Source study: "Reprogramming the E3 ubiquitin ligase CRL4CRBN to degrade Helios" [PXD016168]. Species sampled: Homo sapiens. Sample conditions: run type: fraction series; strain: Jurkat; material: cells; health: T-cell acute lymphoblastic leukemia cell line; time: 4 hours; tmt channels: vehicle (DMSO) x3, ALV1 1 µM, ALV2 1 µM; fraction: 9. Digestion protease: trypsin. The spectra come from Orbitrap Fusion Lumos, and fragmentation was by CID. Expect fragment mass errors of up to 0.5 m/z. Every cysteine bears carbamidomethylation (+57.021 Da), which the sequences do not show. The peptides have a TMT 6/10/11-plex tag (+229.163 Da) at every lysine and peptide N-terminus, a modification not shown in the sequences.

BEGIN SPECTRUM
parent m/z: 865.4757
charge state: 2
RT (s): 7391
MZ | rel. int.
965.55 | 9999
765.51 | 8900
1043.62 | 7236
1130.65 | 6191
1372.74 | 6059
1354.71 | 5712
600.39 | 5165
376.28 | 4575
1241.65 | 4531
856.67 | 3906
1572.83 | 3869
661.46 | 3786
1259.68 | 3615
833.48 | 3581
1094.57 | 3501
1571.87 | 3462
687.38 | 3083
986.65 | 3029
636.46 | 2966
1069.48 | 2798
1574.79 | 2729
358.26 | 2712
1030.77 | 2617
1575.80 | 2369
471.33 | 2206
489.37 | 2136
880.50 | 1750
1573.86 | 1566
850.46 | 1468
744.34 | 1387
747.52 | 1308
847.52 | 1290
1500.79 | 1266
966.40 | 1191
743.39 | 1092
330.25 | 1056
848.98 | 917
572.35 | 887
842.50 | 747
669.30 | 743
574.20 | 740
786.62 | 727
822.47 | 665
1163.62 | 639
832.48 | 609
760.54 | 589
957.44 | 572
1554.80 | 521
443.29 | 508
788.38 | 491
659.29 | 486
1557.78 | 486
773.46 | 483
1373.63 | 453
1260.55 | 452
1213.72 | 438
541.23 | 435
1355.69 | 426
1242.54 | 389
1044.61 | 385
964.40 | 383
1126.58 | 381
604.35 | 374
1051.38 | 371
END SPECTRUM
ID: QLESYDEFIK 99%
Modified residues: only the fixed ones; Molecular formula: C74[13C]8H126N14[15N]2O24; Monoisotopic mass: 1728.9340 Da; Mass error: +1.6 ppm; Bond coverage: 9 of 9; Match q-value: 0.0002; Measured neutral mass: 1728.937 Da; Order not shown by the fragments: none
Fragment matches: a1 = 330.25 | b1 = 358.26 | y1 = 376.28 | a2 = 443.29 | b2 = 471.33 | y2 = 489.37 | a3 = 572.35 | b3 = 600.39 | y3 = 636.46 | a4 = 659.29 | b4-H2O = 669.30 | b4 = 687.38 | y4-H2O = 747.52 | y4 = 765.51 | a5 = 822.47 | b5-H2O = 832.48 | b5-NH3 = 833.48 | b5 = 850.46 | p-H2O 2+ = 856.67 | y5 = 880.50 | b6 = 965.55 | b6 13C = 966.40 | y6 = 1043.62 | y6 13C = 1044.61 | b7 = 1094.57 | y7 = 1130.65 | a8 = 1213.72 | b8 = 1241.65 | b8 13C = 1242.54 | y8 = 1259.68 | y8 13C = 1260.55 | b9 = 1354.71 | y9 = 1372.74 | y9 13C = 1373.63